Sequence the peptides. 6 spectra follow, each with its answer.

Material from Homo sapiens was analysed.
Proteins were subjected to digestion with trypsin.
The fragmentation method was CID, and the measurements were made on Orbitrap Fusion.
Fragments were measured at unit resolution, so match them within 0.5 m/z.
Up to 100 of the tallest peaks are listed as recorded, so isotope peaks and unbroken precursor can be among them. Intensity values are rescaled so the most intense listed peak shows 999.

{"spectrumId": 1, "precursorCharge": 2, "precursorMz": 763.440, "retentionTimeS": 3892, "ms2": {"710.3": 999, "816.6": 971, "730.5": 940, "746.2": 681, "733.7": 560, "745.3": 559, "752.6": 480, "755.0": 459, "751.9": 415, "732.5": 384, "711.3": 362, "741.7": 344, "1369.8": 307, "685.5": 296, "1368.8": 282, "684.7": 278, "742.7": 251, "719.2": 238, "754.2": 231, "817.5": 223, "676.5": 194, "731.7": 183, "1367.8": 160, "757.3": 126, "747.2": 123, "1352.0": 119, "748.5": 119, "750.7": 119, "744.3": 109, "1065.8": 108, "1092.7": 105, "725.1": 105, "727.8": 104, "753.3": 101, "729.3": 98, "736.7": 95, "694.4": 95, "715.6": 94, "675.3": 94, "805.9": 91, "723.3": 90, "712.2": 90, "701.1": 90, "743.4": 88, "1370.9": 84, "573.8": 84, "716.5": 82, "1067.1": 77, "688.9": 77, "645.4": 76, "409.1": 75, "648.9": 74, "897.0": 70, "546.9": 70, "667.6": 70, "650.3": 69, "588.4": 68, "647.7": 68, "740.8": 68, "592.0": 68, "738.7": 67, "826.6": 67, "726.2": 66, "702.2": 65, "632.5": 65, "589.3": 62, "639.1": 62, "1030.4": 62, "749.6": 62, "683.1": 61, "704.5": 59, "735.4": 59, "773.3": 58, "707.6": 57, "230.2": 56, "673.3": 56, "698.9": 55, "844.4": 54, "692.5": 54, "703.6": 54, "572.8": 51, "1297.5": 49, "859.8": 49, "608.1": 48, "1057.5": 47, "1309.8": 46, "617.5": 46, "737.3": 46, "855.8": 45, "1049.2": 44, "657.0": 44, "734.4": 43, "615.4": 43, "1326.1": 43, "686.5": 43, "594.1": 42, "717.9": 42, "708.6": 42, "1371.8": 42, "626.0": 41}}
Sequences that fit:
#1 (+229.16)-NK(+229.16)DLYTTGR (good)
Calculated mass: 1524.8666 Da
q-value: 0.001
Taxon: Homo sapiens
Ion assignments: 710.3: y_6; 592.0: y_8^2; 816.6: b_3; 1092.7: b_5; 1352.0: b_8; 676.5: b_8^2; 692.5: y_6-H2O; 754.2: p-H2O^2; 711.3: y_6 iso1; 817.5: b_3 iso1

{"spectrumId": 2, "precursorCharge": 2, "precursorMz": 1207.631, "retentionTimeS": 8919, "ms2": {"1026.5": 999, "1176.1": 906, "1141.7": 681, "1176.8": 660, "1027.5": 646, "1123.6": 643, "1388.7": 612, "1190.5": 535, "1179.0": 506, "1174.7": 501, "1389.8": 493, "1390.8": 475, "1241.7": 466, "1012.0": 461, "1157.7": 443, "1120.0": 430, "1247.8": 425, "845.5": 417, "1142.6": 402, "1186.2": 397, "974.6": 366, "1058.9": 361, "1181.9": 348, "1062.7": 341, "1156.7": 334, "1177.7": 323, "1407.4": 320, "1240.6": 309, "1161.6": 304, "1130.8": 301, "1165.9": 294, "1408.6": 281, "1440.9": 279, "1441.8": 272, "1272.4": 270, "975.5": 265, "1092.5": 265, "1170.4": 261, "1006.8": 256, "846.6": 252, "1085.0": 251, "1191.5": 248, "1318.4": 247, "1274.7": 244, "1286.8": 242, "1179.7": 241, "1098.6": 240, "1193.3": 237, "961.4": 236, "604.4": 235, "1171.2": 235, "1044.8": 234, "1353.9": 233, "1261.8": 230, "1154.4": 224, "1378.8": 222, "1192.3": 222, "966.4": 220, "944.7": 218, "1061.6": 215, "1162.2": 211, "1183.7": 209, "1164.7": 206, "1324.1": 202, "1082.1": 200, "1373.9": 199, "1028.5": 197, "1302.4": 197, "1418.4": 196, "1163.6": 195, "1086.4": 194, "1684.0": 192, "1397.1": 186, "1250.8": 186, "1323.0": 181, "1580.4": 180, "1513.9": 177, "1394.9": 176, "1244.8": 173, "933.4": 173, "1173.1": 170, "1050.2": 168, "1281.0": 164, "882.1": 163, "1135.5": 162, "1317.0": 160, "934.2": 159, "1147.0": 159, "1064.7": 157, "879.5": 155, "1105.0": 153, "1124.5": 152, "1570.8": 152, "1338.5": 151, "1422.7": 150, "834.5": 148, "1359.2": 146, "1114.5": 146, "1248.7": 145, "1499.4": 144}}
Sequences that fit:
#1 (+229.16)-IFNQLESIVDFNMSSALTR (good)
Calculated mass: 2413.2514 Da
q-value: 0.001
Taxon: Homo sapiens
Ion assignments: 879.5: y_8; 1026.5: y_9; 1141.7: y_10; 1240.6: y_11; 604.4: b_3; 845.5: b_5; 974.6: b_6; 1061.6: b_7; 1174.7: b_8; 1388.7: b_10; 1156.7: b_8-H2O; 1157.7: b_8-NH3; 846.6: b_5 iso1; 975.5: b_6 iso1; 1027.5: y_9 iso1; 1142.6: y_10 iso1; 1389.8: b_10 iso1

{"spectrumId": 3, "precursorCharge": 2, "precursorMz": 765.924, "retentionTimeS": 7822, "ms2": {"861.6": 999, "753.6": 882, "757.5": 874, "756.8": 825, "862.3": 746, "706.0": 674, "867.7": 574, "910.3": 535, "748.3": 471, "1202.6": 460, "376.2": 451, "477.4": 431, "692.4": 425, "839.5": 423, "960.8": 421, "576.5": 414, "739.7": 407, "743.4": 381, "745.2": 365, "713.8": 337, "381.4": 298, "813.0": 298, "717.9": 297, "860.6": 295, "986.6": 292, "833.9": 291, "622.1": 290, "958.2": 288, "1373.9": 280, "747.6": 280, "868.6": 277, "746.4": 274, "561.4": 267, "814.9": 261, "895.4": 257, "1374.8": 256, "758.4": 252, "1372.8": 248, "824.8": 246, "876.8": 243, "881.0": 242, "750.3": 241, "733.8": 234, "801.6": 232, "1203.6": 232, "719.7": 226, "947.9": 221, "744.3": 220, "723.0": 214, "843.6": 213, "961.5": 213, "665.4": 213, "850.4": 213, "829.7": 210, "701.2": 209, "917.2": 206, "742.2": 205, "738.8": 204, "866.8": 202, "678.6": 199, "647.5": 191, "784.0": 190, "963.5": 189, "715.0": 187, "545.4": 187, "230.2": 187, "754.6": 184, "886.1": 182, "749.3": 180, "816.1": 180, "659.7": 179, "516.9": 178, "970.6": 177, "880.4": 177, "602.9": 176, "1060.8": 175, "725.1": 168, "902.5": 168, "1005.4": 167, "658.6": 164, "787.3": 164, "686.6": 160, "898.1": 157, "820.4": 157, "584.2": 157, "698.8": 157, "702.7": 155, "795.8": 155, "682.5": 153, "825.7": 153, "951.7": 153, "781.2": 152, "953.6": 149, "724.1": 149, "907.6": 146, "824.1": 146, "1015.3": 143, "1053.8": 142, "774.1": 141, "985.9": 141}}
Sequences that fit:
#1 (+229.16)-VSEFFMNAK(+229.16) (good)
Calculated mass: 1529.8318 Da
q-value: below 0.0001
Taxon: Homo sapiens
Ion assignments: 376.2: y_1; 561.4: y_3; 839.5: y_5; 986.6: y_6; 1202.6: y_8; 545.4: b_3; 970.6: b_6; 692.4: y_4 or b_4; 756.8: p-H2O^2; 1203.6: y_8 iso1

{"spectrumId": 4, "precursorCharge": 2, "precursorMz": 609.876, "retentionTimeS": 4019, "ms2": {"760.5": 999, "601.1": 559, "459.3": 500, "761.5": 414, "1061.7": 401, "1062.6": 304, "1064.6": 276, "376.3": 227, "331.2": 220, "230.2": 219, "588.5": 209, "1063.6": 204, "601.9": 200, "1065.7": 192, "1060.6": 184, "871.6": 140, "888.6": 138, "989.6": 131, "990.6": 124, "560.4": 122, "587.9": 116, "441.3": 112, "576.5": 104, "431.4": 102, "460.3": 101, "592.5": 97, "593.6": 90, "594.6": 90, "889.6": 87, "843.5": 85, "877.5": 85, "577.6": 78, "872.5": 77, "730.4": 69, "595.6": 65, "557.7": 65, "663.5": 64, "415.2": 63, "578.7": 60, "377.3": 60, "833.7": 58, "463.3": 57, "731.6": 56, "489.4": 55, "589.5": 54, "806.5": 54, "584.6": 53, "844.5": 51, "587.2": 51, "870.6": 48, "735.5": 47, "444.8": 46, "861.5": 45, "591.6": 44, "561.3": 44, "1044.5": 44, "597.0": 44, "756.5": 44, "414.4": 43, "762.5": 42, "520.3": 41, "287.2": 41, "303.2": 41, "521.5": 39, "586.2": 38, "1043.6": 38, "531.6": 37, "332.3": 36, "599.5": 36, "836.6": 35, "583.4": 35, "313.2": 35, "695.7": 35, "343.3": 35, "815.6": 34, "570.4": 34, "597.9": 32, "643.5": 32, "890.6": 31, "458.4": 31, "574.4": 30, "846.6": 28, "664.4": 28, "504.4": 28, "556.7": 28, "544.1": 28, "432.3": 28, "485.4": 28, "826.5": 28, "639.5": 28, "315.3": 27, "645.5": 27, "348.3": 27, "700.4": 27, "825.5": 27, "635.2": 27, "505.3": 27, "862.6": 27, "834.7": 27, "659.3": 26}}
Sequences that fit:
#1 (+229.16)-TQPSSLK(+229.16) (firm)
Calculated mass: 1217.7385 Da
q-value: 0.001
Taxon: Homo sapiens
Ion assignments: 376.3: y_1; 489.4: y_2; 576.5: y_3; 663.5: y_4; 760.5: y_5; 888.6: y_6; 331.2: b_1; 459.3: b_2; 643.5: b_4; 730.4: b_5; 843.5: b_6; 645.5: y_4-H2O; 870.6: y_6-H2O; 871.6: y_6-NH3; 441.3: b_2-H2O; 825.5: b_6-H2O; 826.5: b_6-NH3; 303.2: a_1; 431.4: a_2; 601.1: p-H2O^2; 377.3: y_1 iso1; 460.3: b_2 iso1; 664.4: y_4 iso1; 761.5: y_5 iso1; 844.5: b_6 iso1; 872.5: y_6-NH3 iso1; 889.6: y_6 iso1

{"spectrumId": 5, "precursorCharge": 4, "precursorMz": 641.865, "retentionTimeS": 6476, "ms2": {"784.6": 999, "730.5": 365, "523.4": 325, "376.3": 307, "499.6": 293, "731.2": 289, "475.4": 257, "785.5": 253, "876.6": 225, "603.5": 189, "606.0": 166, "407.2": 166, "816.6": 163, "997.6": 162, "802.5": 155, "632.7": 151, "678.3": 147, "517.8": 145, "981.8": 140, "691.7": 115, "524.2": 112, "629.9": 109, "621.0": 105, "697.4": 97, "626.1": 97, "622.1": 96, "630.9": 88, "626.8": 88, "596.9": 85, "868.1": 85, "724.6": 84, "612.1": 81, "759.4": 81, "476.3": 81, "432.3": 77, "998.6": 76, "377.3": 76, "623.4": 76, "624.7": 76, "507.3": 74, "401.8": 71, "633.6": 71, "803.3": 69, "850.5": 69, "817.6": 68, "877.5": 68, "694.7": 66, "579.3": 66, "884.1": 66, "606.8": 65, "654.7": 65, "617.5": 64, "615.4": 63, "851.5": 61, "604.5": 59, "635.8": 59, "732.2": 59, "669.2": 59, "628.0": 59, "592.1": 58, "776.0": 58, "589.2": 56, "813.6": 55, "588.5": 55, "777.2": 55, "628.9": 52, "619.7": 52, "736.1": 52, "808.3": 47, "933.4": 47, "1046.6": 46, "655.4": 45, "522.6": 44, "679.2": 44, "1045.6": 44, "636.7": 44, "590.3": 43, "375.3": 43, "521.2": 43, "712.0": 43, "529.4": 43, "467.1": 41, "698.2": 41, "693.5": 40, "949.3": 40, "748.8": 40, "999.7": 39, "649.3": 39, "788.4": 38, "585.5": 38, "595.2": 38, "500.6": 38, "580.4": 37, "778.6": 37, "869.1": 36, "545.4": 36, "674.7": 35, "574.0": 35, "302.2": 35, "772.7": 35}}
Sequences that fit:
#1 (+229.16)-EGESVAMNYK(+229.16)PSPLQVK(+229.16) (firm)
Calculated mass: 2563.4288 Da
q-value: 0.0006
Taxon: Homo sapiens
Ion assignments: 376.3: y_1; 475.4: y_2; 603.5: y_3; 813.6: y_5; 407.2: y_5^2; 997.6: y_7; 499.6: y_7^2; 678.3: y_8^2; 759.4: y_9^2; 816.6: y_10^2; 612.1: y_12^3; 802.5: b_6; 933.4: b_7; 606.0: b_9^2; 784.6: b_10^2; 876.6: b_12^2; 981.8: b_14^2; 596.9: b_9-H2O^2; 377.3: y_1 iso1; 476.3: y_2 iso1; 604.5: y_3 iso1; 803.3: b_6 iso1; 998.6: y_7 iso1

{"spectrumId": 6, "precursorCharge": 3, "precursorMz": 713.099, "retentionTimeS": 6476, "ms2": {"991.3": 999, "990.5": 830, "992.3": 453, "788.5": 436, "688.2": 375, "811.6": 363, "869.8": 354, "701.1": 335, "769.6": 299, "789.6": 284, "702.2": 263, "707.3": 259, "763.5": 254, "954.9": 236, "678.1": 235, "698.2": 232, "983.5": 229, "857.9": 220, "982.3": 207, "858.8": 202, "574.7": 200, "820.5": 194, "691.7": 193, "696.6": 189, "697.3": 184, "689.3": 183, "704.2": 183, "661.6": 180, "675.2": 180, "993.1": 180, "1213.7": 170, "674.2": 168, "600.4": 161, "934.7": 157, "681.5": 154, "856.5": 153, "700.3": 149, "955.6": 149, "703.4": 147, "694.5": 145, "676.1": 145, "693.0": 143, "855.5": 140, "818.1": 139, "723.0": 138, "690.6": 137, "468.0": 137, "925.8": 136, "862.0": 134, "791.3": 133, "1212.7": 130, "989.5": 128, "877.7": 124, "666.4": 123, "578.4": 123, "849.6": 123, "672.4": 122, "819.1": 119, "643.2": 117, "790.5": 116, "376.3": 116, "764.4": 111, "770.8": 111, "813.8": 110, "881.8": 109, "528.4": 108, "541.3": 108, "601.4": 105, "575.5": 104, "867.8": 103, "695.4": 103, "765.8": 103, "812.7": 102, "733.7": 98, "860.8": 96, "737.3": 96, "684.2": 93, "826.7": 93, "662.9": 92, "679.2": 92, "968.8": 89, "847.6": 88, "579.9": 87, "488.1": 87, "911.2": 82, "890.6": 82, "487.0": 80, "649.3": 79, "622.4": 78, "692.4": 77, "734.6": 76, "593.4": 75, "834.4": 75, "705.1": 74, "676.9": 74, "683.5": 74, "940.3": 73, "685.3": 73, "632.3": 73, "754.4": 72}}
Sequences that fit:
#1 (+229.16)-GISIYPETLSNK(+229.16)K(+229.16) (good)
Calculated mass: 2136.2763 Da
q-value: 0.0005
Taxon: Homo sapiens
Ion assignments: 376.3: y_1; 733.7: y_2; 847.6: y_3; 934.7: y_4; 688.2: y_8^2; 769.6: y_9^2; 869.8: y_11^2; 600.4: b_4; 763.5: b_5; 989.5: b_7; 881.8: b_12^2; 593.4: b_9-H2O^2; 707.3: p-H2O^3; 764.4: b_5 iso1